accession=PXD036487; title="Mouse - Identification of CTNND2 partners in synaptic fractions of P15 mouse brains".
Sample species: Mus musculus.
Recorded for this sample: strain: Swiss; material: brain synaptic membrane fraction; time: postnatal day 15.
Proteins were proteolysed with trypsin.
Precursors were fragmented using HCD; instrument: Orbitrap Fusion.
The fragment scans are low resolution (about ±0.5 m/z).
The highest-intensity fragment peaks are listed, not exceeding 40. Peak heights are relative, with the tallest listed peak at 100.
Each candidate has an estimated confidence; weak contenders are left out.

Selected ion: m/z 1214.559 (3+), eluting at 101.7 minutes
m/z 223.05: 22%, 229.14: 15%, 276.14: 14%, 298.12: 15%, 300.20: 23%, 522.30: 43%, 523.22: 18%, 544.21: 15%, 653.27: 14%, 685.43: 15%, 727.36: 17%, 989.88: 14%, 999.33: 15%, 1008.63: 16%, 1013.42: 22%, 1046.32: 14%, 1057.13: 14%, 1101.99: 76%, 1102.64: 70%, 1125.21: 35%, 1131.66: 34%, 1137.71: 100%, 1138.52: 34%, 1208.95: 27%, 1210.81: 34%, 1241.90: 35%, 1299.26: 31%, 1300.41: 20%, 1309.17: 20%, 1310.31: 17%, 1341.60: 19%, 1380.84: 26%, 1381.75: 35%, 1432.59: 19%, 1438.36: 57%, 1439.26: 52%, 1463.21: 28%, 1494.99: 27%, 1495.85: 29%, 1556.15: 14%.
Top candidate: SYSPSMLDYDTENLN[+0.9840]SEEIYSSLRGVTEAIEK
Confidence in the match: 35%
Competing matches: SYSPSMLDYDTEN[+0.9840]LNSEEIYSSLRGVTEAIEK [15%]
Positional isomers that this scan does not fully resolve.
Identified fragments, assuming the first: 276.14 [y2] | 727.36 [y13^2] | 1013.42 [y18^2] | 1241.90 [y22^2] | 1438.36 [y25^2] | 1494.99 [y26^2] | 1102.64 [y29^3] | 522.30 [b5] | 653.27 [b6] | 223.05 [a2] | 1208.95 [p-18^3] | 523.22 [b5 iso1]